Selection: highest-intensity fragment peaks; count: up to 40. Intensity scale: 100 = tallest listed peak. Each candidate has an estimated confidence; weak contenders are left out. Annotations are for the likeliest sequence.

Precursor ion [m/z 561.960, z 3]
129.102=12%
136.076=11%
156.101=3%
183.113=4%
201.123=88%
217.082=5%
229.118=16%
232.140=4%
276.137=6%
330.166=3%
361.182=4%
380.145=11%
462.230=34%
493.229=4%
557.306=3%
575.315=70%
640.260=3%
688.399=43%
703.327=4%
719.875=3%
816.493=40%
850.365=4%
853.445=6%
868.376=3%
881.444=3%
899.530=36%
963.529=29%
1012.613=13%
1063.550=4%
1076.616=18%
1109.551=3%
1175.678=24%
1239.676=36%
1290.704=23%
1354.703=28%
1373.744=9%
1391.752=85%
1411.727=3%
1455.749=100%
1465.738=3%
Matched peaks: y2 = 232.140, y3 = 361.182, y4 = 462.230, y5 = 575.315, y6 = 688.399, y7 = 816.493, y8 = 963.529, y9 = 1076.616, y10 = 1239.676, y11 = 1354.703, y12 = 1455.749, b2 = 229.118, b3 = 330.166, b7 = 868.376, b9 = 1109.551, y5-H2O = 557.306, y8-CH4SO = 899.530, y9-CH4SO = 1012.613, y10-CH4SO = 1175.678, y11-CH4SO = 1290.704, y12-CH4SO = 1391.752, b6-H2O = 703.327, b7-H2O = 850.365, a2 = 201.123, int TD = 217.082, int M(+15.99)K = 276.137, int TDY = 380.145, int LTDY = 493.229, immonium Y = 136.076
Peptide: DLTDYLM(+15.99)KILTERG, 0.99
Modified residues: oxidation on M7
Calculated monoisotopic mass: 1682.8549 Da
Intensity explained: 93%
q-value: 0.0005
Measured neutral mass: 1682.858 Da
Order not shown by the fragments: D1-L2, R13-G14

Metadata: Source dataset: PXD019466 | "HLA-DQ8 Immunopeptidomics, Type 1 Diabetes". Species of origin: Homo sapiens. Experimental condition: material: B lymphoblastoid cells (EBV-transformed), HLA-DQ8 immunopurified peptides; extract: anti-HLA-DQ immunoaffinity, acid elution. There was no protease digestion in this experiment. Acquired on Orbitrap Fusion.